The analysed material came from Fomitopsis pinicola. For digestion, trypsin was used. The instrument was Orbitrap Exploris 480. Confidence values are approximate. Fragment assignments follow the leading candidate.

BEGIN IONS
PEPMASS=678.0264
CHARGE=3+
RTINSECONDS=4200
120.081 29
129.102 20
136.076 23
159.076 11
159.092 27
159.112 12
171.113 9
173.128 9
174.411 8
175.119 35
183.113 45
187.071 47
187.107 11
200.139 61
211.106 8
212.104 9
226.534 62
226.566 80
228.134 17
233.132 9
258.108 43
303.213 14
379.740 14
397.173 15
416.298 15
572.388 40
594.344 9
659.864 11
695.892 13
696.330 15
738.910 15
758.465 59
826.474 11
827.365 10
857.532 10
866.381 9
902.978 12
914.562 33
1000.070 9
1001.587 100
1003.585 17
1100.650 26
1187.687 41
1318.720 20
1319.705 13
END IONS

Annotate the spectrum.
y1 at 175.119, y2 at 303.213, y3 at 416.298, y5 at 572.388, y6 at 758.465, y6^2 at 379.740, y7 at 857.532, y8 at 914.562, y9 at 1001.587, y10 at 1100.650, y11 at 1187.687, y11^2 at 594.344, y12 at 1318.720, y12^2 at 659.864, y14^2 at 738.910, y18^2 at 902.978, b2 at 228.134, b2-NH3 at 211.106, b4-NH3 at 397.173, b8-H2O at 696.330, b9-H2O at 827.365, a2 at 200.139, int(AS) at 159.076, int(SV-CO) at 159.112, int(GE) at 187.071, int(SV) at 187.107, int(GEA) at 258.108, imm W at 159.092

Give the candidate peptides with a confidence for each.
QVGEAASAMSVSGVWGVIKR
Conf.: high